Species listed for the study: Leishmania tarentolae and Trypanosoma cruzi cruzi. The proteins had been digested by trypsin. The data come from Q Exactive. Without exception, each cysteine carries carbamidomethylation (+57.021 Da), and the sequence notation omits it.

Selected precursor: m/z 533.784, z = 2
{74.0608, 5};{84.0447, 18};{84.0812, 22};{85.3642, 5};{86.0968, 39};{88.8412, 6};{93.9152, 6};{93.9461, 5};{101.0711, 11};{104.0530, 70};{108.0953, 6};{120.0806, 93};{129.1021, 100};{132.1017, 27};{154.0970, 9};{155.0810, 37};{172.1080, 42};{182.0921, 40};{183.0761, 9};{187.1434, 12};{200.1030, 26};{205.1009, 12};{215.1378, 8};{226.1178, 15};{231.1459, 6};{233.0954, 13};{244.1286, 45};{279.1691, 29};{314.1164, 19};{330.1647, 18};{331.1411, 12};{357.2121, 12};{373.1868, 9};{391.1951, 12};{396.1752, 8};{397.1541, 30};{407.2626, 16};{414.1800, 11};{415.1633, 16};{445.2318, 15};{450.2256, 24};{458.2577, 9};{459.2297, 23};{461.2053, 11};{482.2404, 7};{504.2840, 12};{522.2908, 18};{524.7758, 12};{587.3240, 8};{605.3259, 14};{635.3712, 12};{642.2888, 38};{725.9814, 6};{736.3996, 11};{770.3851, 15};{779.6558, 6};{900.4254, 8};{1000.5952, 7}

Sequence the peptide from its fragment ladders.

The uncharged mass of the precursor at m/z 533.784 (2+) is 1065.553 Da.

Beginning at water plus a proton (19.018), read the y ions from the C-terminus:
y1 132.1017: +113.0839 = L/I
y2 279.1691: +147.0674 = F
y3 407.2626: +128.0935 = K
y4 522.2908: +115.0282 = D
y5 635.3712: +113.0804 = L/I
From the final y ion to the full peptide (MH+): 431.19 = a gap, not read here

From a start of one proton (1.007), the b ions read from the N-terminal end:
b2 200.1030: +199.0957 = a gap that could be A + Q
b3 331.1411: +131.0381 = M

The complement of y 635.3712 lies 101.06 from b 331.1411: T

These steps get as far as {199.0957}MTLDKFL, leaving the gaps open. L is written for L/I.

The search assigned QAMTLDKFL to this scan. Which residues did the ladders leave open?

The gap of 199.0957 is QA, calculated 199.096.
The peptide's calculated mass is 1065.553 Da.

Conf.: 0.99
Interpreted peaks: 74.0608 [Imm-T]; 84.0447 [Imm-Q-17]; 84.0812 [Imm-K-17]; 86.0968 [Imm-L/I]; 101.0711 [a1]; 104.0530 [Imm-M]; 120.0806 [Imm-F]; 132.1017 [y1]; 172.1080 [a2]; 182.0921 [b2-18]; 183.0761 [b2-17]; 187.1434 [int TL-28]; 200.1030 [b2]; 205.1009 [int MT-28]; 215.1378 [int TL]; 233.0954 [int MT]; 244.1286 [int DK]; 279.1691 [y2]; 314.1164 [b3-17]; 330.1647 [int TLD]; 331.1411 [b3]; 357.2121 [int LDK]; 391.1951 [int DKF]; 407.2626 [y3]; 414.1800 [b4-18]; 415.1633 [b4-17]; 458.2577 [int TLDK]; 459.2297 [b8-18^2]; 461.2053 [int MTLD]; 504.2840 [y4-18]; 522.2908 [y4]; 524.7758 [precursor-18^2]; 635.3712 [y5]; 642.2888 [b6-18]; 770.3851 [b7-18]